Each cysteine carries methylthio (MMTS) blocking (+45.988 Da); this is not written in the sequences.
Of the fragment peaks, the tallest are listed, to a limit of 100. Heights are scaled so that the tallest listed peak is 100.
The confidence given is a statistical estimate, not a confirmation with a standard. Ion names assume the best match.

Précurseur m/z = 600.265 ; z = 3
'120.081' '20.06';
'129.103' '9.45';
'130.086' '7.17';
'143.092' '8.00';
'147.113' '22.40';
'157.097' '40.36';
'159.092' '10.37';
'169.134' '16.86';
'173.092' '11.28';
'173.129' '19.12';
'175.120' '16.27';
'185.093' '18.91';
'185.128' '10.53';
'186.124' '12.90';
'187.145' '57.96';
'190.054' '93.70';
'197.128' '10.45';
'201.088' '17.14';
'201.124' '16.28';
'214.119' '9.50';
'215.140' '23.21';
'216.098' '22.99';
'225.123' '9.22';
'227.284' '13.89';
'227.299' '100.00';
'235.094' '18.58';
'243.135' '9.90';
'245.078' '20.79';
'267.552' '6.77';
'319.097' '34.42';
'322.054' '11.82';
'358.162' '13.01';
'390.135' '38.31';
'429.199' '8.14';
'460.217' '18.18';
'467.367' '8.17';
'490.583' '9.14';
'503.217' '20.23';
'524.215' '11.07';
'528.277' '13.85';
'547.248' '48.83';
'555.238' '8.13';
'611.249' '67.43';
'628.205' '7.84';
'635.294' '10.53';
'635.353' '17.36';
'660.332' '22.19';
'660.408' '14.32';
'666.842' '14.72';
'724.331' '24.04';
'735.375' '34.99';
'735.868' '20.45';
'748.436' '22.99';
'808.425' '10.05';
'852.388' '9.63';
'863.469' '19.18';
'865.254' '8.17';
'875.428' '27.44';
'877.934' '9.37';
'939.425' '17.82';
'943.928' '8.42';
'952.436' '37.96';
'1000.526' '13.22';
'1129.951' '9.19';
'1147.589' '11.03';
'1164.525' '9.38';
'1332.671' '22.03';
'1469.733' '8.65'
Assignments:
175.120	y1
190.054	b1
319.097	b2
358.162	IDE internal
390.135	b3
429.199	EAID internal
460.217	y4-CH4SO
503.217	b4
524.215	y4
547.248	y5-CH4SO
611.249	y5
660.332	y6-CH4SO
724.331	y6
852.388	y7
875.428	y8-CH4SO
939.425	y8
1164.525	y10-NH3
Likeliest peptide: (ac)-M(ox)EAIDELSQLSDSM(ox)R
Reliability: 0.99
Modified residues: acetylation on the N-terminus, oxidation on M1 and oxidation on M14
Theoretical neutral mass: 1797.7761 Da
Matched intensity: 35%
Bonds covered: 10 of 14
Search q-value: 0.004
Residues whose order the peaks leave open: D5-L7, D12-M14

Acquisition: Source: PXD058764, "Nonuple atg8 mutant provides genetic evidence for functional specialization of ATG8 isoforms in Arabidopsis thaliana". The sample comes from Arabidopsis thaliana. Conditions of this sample: strain: Col-0; material: seedlings, 7-day-old; extract: streptavidin pull-down of biotinylated proteins, on-bead trypsin digest. Enzyme used for proteolysis: trypsin. How were the spectra acquired? On Orbitrap Exploris 480, using HCD.